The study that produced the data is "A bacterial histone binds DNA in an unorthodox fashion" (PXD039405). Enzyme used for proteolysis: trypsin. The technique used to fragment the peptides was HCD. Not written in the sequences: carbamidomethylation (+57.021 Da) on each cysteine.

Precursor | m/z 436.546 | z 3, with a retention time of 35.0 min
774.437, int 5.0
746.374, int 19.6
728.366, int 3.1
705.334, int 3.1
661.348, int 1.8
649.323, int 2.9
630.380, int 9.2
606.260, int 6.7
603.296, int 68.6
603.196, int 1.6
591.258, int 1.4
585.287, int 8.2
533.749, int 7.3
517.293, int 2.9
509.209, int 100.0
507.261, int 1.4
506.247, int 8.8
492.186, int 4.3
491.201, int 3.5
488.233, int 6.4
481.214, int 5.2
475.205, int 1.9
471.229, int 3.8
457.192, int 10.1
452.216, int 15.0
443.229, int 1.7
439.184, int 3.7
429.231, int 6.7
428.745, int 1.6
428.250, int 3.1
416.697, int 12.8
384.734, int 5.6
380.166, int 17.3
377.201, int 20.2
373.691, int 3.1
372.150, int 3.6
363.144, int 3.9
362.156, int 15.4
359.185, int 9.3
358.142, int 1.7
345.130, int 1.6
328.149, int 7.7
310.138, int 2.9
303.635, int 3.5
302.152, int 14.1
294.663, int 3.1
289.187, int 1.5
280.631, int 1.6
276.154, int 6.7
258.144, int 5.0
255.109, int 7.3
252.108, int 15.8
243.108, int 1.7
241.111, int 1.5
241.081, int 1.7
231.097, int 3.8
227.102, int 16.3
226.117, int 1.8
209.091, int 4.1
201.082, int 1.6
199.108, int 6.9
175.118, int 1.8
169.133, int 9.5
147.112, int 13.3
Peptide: HNQEPVPETEK, 99%
Molecular formula: C55H86N16O21
Matched intensity: 72%
Bonds covered: 9 of 10
Protein match: Arginine--tRNA ligase (argS, Q6MLI2)
Protein positions: 181-191
Order taken from the database: H1-N2
Fragment assignments:
774.437, int 5.0 unassigned
746.374, int 19.6 unassigned
728.366, int 3.1 unassigned
705.334, int 3.1 b6
661.348, int 1.8 unassigned
649.323, int 2.9 unassigned
630.380, int 9.2 unassigned
606.260, int 6.7 b5
603.296, int 68.6 y5
603.196, int 1.6 unassigned
591.258, int 1.4 unassigned
585.287, int 8.2 y5-H2O
533.749, int 7.3 unassigned
517.293, int 2.9 unassigned
509.209, int 100.0 b4
507.261, int 1.4 unassigned
506.247, int 8.8 y4
492.186, int 4.3 b4-NH3
491.201, int 3.5 b4-H2O
488.233, int 6.4 y4-H2O
481.214, int 5.2 a4
475.205, int 1.9 unassigned
471.229, int 3.8 unassigned
457.192, int 10.1 int(PETE)
452.216, int 15.0 unassigned
443.229, int 1.7 unassigned
439.184, int 3.7 unassigned
429.231, int 6.7 unassigned
428.745, int 1.6 unassigned
428.250, int 3.1 unassigned
416.697, int 12.8 unassigned
384.734, int 5.6 unassigned
380.166, int 17.3 b3
377.201, int 20.2 y3
373.691, int 3.1 unassigned
372.150, int 3.6 int(NQE)
363.144, int 3.9 b3-NH3
362.156, int 15.4 b3-H2O
359.185, int 9.3 unassigned
358.142, int 1.7 unassigned
345.130, int 1.6 unassigned
328.149, int 7.7 int(PET)
310.138, int 2.9 int(PET-H2O)
303.635, int 3.5 b5^2
302.152, int 14.1 y5^2
294.663, int 3.1 unassigned
289.187, int 1.5 unassigned
280.631, int 1.6 unassigned
276.154, int 6.7 y2
258.144, int 5.0 y2-H2O
255.109, int 7.3 b4^2
252.108, int 15.8 b2
243.108, int 1.7 int(NQ)
241.111, int 1.5 unassigned
241.081, int 1.7 unassigned
231.097, int 3.8 int(ET)
227.102, int 16.3 int(EP)
226.117, int 1.8 unassigned
209.091, int 4.1 int(EP-H2O)
201.082, int 1.6 unassigned
199.108, int 6.9 int(EP-CO)
175.118, int 1.8 unassigned
169.133, int 9.5 unassigned
147.112, int 13.3 y1